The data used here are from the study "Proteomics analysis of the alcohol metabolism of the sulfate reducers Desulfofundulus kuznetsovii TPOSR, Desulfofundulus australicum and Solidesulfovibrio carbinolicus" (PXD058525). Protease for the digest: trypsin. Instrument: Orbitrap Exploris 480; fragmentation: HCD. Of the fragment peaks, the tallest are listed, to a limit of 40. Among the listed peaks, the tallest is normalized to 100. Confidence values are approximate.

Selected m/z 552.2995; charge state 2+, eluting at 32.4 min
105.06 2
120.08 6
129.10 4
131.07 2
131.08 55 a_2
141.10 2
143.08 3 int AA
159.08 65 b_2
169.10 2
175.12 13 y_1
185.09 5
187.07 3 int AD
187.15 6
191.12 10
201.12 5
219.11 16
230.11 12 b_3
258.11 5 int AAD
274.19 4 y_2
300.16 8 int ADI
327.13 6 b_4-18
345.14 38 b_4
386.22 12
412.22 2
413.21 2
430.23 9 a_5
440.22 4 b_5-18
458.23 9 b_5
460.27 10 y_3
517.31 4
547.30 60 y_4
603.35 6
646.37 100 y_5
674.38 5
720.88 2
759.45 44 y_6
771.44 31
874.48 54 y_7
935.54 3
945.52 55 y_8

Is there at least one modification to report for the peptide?
No modifications to list.

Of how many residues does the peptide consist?
Residues: 10.

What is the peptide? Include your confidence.
SAADIVSWVR
Assignment confidence: 0.99